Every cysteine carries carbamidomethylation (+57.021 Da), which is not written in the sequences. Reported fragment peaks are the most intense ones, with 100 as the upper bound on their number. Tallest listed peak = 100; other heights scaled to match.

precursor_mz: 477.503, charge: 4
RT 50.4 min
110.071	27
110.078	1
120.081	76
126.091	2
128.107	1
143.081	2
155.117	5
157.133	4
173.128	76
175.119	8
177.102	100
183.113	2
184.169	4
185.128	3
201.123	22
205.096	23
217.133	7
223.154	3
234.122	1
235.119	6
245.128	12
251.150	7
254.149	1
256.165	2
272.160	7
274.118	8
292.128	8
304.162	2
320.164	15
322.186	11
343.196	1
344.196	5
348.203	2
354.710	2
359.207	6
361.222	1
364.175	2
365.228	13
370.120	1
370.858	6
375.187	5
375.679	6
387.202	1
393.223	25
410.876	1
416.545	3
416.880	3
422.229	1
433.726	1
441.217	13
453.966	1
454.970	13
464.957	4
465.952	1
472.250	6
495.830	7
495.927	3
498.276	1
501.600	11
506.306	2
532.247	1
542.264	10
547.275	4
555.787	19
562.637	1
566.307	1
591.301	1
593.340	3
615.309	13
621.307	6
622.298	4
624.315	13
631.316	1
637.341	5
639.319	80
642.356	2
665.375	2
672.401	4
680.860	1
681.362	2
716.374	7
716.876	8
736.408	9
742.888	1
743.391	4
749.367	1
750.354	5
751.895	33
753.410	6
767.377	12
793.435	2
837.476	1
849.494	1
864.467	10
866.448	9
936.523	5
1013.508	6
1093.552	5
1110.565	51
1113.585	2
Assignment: GFSLAALHPFVQPTHER
Confidence: very strong, 99%
Other candidates: -
Modified residues: none; Theoretical neutral mass: 1905.9850 Da; Intensity explained: 86%; Bond coverage: 15 of 16; From protein: Raftlin (RFTN1, Q14699); Species: Homo sapiens; Stretches of unproven order: G1-F2
Ion assignments: {"110.071": "Imm-H", "120.081": "Imm-F", "143.081": "internal AA", "157.133": "internal LA-CO", "173.128": "internal SL-CO", "175.119": "y1", "177.102": "a2", "183.113": "internal SL-H2O", "185.128": "internal LA", "201.123": "internal SL", "205.096": "b2", "217.133": "internal PF-CO", "223.154": "internal LH-CO", "235.119": "internal HP", "245.128": "internal PF", "251.150": "internal LH", "254.149": "internal SLA-H2O", "256.165": "internal LAA", "272.160": "internal SLA", "274.118": "b3-H2O", "292.128": "b3", "304.162": "y2", "320.164": "y5 2+", "322.186": "internal ALH", "343.196": "internal SLAA", "344.196": "internal PFV", "348.203": "internal LHP", "370.858": "y9 3+", "375.187": "y6-H2O 2+", "375.679": "y6-NH3 2+", "387.202": "b4-H2O", "393.223": "internal AALH", "416.545": "y10 3+", "416.880": "y10 3+ M+1", "433.726": "y7 2+", "441.217": "y3", "472.250": "internal PFVQ", "501.600": "y13 3+", "542.264": "y4", "547.275": "y9-NH3 2+", "555.787": "y9 2+", "615.309": "y10-H2O 2+", "621.307": "y5-H2O", "622.298": "y5-NH3", "624.315": "y10 2+", "639.319": "y5", "642.356": "b7-H2O", "680.860": "y11 2+", "681.362": "y11 2+ M+1", "716.374": "y12 2+", "716.876": "y12 2+ M+1", "742.888": "y13-H2O 2+", "743.391": "y13-NH3 2+", "749.367": "y6-H2O", "750.354": "y6-NH3", "751.895": "y13 2+", "767.377": "y6", "866.448": "y7", "1013.508": "y8", "1093.552": "y9-NH3", "1110.565": "y9"}

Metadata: The sample was obtained from Homo sapiens. Fragmentation technique: HCD.